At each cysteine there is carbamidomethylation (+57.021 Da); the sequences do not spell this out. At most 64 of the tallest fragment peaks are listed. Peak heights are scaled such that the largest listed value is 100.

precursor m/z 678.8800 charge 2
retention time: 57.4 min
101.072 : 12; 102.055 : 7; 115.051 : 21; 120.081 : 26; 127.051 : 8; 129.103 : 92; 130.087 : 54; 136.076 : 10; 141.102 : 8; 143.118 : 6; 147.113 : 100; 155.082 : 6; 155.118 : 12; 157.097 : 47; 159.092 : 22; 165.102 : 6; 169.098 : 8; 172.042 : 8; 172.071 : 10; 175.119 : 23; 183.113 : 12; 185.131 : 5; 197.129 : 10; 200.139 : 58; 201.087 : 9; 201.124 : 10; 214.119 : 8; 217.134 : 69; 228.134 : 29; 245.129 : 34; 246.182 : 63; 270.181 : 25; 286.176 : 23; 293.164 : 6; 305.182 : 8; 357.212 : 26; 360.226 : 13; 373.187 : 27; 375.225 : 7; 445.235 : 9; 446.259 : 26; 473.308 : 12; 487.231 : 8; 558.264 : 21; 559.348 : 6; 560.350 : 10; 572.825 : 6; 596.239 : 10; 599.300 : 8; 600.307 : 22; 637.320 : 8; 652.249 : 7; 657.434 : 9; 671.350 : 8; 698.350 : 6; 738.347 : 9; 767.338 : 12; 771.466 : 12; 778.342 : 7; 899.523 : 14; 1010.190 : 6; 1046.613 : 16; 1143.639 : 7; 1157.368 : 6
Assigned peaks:
* 147.113 = y_1
* 246.182 = y_2
* 360.226 = y_3
* 473.308 = y_4
* 657.434 = y_6
* 771.466 = y_7
* 899.523 = y_8
* 1046.613 = y_9
* 1143.639 = y_10
* 115.051 = b_1
* 214.119 = b_2
* 129.103 = y_1-H2O
* 130.087 = y_1-NH3
* 293.164 = b_3-H2O
* 373.187 = int(PFQ)
* 487.231 = int(PFQN)
* 558.264 = int(PFQNA)
* 671.350 = int(PFQNAI)
* 101.072 = imm Q
* 120.081 = imm F
Peptide call: [Carbamyl]-AVPFQNAILNVK, probability 90%
Chemical formula: C62H101N17O17 | Precursor mass error: -7.9 ppm | Intensity explained: 44% | Cleavages seen: 10 of 11 | Neutral mass: 1355.745 Da | Order taken from the database: A7-I8

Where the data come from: The sample analysed here came from Homo sapiens. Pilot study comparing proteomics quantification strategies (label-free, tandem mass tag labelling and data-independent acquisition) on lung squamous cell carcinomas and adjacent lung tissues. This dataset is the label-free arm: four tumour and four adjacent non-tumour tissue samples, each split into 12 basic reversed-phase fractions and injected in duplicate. Sample details: material: lung tissue; clinical group: lung squamous cell carcinoma tumor; method: label-free LC-MS/MS, Q Exactive, basic reversed-phase fractionation; fraction: bRPLC fraction 08. Proteolysis: trypsin. Precursors were fragmented using HCD.